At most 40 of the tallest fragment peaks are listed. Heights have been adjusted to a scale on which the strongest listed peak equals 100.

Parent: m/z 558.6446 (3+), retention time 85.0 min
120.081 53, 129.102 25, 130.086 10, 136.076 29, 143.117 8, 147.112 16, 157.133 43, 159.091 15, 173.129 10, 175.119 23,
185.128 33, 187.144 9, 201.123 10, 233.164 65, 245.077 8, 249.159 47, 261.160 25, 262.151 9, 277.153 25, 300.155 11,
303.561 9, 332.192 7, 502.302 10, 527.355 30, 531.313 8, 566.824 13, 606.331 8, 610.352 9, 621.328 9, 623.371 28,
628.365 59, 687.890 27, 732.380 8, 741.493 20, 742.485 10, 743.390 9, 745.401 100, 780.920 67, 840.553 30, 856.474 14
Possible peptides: {"LADELELIRPSVYR": "99%"}
Modified residues: none | Chemical formula: C75H124N20O23 | Monoisotopic mass: 1672.9148 Da | Bonds covered: 8 of 13 | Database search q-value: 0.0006 | From protein: Bcl-2-related ovarian killer protein (BOK, A6H6W7) | Protein's organism: Bos taurus | Measured neutral mass: 1672.912 Da | Stretches of unproven order: L7-R9, P10-Y13
Peaks accounted for: 136.076 immonium Y | 157.133 a2 | 175.119 y1 | 185.128 b2 | 245.077 int(DE) | 300.155 b3 | 502.302 y8++ | 566.824 y9++ | 621.328 y5 | 623.371 y10++ | 687.890 y11++ | 745.401 y12++ | 780.920 y13++

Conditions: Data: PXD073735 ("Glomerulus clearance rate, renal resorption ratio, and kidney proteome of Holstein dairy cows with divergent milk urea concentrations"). Species of origin: Bos taurus. Protein cleavage by trypsin. Acquisition instrument: Q Exactive HF.